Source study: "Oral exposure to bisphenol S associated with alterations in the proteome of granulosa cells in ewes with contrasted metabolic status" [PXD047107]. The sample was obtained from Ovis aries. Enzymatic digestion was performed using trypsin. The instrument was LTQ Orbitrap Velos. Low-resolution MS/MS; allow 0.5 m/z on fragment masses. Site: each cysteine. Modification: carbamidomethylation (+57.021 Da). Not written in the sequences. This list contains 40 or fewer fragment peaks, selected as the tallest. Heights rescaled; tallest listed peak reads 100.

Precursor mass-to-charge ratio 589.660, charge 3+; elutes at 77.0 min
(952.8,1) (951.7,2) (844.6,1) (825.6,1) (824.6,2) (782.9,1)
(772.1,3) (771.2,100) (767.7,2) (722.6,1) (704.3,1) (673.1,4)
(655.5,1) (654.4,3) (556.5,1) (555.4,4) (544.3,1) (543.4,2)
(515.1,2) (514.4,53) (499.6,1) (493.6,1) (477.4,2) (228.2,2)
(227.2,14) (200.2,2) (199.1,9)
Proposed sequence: ILPVGNEVVGIVGYTSK and a sodium ion in place of a proton (+21.982 Da), position not fixed by the fragments (prob. 90%)
Precursor neutral mass: 1765.958 Da
Labelled peaks: 199.1 a2; 227.2 b2; 555.4 y5; 556.5 y5 isotope; 654.4 y6; 655.5 y6 isotope; 673.1 y13^2+; 771.2 y15^2+; 844.6 b8